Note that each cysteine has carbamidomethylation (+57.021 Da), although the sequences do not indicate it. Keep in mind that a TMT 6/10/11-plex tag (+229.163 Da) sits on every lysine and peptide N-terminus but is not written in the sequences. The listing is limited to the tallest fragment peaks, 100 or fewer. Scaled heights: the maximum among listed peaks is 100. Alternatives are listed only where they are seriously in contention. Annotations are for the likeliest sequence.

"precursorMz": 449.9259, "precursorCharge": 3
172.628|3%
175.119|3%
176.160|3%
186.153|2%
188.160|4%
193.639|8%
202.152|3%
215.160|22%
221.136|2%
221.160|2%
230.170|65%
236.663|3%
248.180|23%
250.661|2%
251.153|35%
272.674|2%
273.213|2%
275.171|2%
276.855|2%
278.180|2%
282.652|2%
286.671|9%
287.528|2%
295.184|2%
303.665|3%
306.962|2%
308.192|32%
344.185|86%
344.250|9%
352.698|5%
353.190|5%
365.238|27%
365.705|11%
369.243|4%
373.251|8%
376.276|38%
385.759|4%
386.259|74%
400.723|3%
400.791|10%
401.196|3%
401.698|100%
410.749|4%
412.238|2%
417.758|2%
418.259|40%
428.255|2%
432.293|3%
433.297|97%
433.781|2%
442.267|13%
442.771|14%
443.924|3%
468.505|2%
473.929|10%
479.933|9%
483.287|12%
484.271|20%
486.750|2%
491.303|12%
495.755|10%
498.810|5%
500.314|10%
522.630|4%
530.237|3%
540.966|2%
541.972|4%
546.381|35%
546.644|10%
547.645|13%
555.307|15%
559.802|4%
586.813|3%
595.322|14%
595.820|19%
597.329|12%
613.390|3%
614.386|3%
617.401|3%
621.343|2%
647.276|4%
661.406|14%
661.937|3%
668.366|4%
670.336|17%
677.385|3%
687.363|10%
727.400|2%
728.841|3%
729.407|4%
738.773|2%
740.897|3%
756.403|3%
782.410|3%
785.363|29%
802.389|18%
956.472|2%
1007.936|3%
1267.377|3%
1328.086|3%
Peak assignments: 376.28 (y1+) | 433.30 (y2+) | 546.38 (y3+) | 661.41 (y4+) | 193.64 (b1++) | 251.15 (b2++) | 286.67 (b3++) | 687.36 (b4+) | 344.19 (b4++) | 802.39 (b5+) | 401.70 (b5++) | 486.75 (b7++) | 483.29 (b2-H2O+) | 484.27 (b2-NH3+) | 555.31 (b3-NH3+) | 670.34 (b4-NH3+) | 785.36 (b5-NH3+) | 443.92 (precursor-H2O+++) | 230.17 (whole tag)
Call: RDADDLGK (very high)
Calculated mass: 1346.7560 Da
Precursor mass error: -0.1 ppm
Intensity explained: 52%
Bonds covered: 7 of 7
Protein: Spectrin alpha chain, erythrocytic 1 (SPTA1, P02549)
Protein positions: 60-67
Protein's organism: Homo sapiens

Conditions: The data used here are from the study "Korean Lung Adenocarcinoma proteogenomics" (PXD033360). This one is from Homo sapiens. The sample was digested using trypsin. Data were collected with HCD fragmentation on Q Exactive.